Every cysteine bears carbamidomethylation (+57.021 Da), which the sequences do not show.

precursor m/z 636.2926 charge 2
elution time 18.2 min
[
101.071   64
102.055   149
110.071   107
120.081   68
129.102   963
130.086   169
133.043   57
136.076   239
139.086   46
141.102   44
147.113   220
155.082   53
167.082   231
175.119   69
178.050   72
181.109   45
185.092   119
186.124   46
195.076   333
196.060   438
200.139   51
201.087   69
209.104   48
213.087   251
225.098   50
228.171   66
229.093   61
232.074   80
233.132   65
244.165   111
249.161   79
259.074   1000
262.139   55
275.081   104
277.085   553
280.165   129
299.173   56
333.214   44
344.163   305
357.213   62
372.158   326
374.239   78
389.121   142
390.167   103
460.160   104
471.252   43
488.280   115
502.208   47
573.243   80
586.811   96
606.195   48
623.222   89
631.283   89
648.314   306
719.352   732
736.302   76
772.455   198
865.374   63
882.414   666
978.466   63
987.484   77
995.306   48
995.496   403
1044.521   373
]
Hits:
#1 EM[Oxidation]IYACNNIK 99%
Modified residues: oxidation on M2; Formula: C53H86N14O18S2; Theoretical neutral mass: 1270.5686 Da; Precursor error: +1.6 ppm; Precursor neutral mass: 1270.571 Da; Residues the ladder does not order: E1-M2, N8-I9
Assignments: 147.113 [y1], 374.239 [y3], 488.280 [y4], 648.314 [y5], 719.352 [y6], 882.414 [y7], 995.496 [y8], 277.085 [b2], 390.167 [b3], 129.102 [y1-H2O], 130.086 [y1-NH3], 357.213 [y3-NH3], 471.252 [y4-NH3], 631.283 [y5-NH3], 978.466 [y8-NH3], 213.087 [b2-CH4SO], 259.074 [b2-H2O], 372.158 [b3-H2O], 102.055 [a1], 229.093 [internal-NN], 232.074 [internal-AC], 275.081 [internal-CN], 389.121 [internal-CNN], 460.160 [internal-ACNN], 502.208 [internal-CNNI], 133.043 [C(cam) immonium], 136.076 [Y immonium]

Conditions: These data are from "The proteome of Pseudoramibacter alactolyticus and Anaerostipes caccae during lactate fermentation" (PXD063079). The study covers Anaerostipes caccae and Pseudoramibacter alactolyticus. Experimental condition: material: cells; time: mid-exponential phase. The proteins were cleaved with trypsin. Recorded with HCD fragmentation (instrument: Q Exactive).